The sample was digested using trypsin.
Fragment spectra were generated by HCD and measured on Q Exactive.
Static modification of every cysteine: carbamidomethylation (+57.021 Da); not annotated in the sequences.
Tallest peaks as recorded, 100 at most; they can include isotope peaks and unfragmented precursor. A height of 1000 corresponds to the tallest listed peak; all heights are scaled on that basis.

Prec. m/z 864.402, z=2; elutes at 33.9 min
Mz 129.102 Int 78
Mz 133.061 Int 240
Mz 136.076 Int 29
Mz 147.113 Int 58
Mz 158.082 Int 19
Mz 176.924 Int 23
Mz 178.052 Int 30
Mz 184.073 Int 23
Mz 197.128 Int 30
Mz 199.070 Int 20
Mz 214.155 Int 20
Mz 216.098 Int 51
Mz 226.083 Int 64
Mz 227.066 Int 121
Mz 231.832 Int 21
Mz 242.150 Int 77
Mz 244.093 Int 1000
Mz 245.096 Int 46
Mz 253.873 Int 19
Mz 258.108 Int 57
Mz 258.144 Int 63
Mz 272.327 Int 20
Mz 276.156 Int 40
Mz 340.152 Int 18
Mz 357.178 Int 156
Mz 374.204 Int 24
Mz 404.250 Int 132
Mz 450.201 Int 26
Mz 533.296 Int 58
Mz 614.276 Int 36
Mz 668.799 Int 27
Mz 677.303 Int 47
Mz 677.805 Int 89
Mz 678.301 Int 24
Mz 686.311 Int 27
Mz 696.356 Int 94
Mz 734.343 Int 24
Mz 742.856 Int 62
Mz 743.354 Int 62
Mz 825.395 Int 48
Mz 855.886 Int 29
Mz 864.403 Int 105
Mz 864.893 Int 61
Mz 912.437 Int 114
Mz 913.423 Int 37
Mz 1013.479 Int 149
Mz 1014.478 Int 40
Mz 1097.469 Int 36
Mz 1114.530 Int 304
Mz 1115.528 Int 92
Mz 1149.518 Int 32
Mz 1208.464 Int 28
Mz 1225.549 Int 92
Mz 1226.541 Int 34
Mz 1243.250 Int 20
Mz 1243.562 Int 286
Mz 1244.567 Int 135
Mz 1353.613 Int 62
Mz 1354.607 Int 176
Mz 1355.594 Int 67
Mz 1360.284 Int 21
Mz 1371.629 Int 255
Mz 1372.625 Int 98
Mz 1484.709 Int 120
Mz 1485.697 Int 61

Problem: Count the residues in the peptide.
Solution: The peptide has 14 residues.

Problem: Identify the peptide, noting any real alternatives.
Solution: DQIQETTSEYEKEK [very strong]

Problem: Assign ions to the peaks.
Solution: 129.102 (y1-H2O) | 136.076 (immonium Y) | 147.113 (y1) | 214.155 (internal QI-CO) | 216.098 (a2) | 226.083 (b2-H2O) | 227.066 (b2-NH3) | 242.150 (internal QI) | 244.093 (b2) | 245.096 (b2 isotope) | 258.108 (internal QE) | 258.144 (y2-H2O) | 276.156 (y2) | 340.152 (b3-NH3) | 357.178 (b3) | 404.250 (y3) | 533.296 (y4) | 614.276 (b5) | 677.303 (y11-H2O^2+) | 677.805 (y11-NH3^2+) | 678.301 (y11-NH3^2+ isotope) | 686.311 (y11^2+) | 696.356 (y5) | 734.343 (y12-NH3^2+) | 742.856 (y12^2+) | 743.354 (y12^2+ isotope) | 825.395 (y6) | 855.886 (prec-NH3^2+) | 864.403 (prec^2+) | 912.437 (y7) | 1013.479 (y8) | 1014.478 (y8 isotope) | 1114.530 (y9) | 1115.528 (y9 isotope) | 1225.549 (y10-H2O) | 1243.562 (y10) | 1244.567 (y10 isotope) | 1353.613 (y11-H2O) | 1354.607 (y11-NH3) | 1371.629 (y11) | 1372.625 (y11 isotope) | 1484.709 (y12)

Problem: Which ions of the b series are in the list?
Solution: b2, b3 and b5.

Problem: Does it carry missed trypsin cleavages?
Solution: missed=1; after K12.

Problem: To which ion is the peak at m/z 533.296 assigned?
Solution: The ion y4 gives the peak at m/z 533.296; it corresponds to the last 4 residues (EKEK), charge 1+.